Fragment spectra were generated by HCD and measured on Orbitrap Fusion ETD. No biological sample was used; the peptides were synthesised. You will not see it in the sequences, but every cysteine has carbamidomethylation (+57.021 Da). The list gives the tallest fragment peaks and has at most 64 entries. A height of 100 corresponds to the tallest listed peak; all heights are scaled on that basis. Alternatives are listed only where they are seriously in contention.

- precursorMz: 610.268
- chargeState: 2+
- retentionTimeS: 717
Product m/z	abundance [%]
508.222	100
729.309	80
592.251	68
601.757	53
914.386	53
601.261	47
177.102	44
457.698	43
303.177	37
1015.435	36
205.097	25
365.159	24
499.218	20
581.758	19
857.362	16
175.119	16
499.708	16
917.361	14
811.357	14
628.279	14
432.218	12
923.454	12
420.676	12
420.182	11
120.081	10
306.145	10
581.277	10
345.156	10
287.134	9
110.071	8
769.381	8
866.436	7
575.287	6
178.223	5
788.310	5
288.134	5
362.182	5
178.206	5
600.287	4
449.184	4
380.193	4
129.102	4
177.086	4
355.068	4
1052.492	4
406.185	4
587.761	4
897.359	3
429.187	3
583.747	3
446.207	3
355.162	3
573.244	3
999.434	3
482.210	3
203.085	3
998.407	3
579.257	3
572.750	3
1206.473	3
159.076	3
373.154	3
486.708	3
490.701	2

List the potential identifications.
#1 GFTGQHCEQR | 0.99

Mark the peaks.
110.071 -> imm(H), 120.081 -> imm(F), 159.076 -> internal-TG, 175.119 -> y1, 177.102 -> a2, 205.097 -> b2, 287.134 -> internal-TGQ, 288.134 -> b3-H2O, 303.177 -> y2, 306.145 -> b3, 345.156 -> b4-H2O, 365.159 -> y5^2, 420.182 -> y6-H2O^2, 420.676 -> y6-NH3^2, 429.187 -> y6^2, 432.218 -> y3, 449.184 -> y7-NH3^2, 457.698 -> y7^2, 499.218 -> y8-H2O^2, 499.708 -> y8-NH3^2, 508.222 -> y8^2, 572.750 -> y9-H2O^2, 573.244 -> y9-NH3^2, 581.758 -> y9^2, 592.251 -> y4, 600.287 -> a6, 601.261 -> prec-H2O^2, 601.757 -> prec-NH3^2, 628.279 -> b6, 729.309 -> y5, 788.310 -> b7, 857.362 -> y6, 897.359 -> y7-NH3, 914.386 -> y7, 917.361 -> b8, 998.407 -> y8-NH3, 1015.435 -> y8

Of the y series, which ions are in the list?
y1, y2, y3, y4, y5, y6, y7, y8 and y9.

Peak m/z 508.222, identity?
For m/z 508.222, the assignment is y8^2: the last 8 residues (TGQHCEQR), charge 2+.

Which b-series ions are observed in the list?
b2, b3, b6, b7 and b8.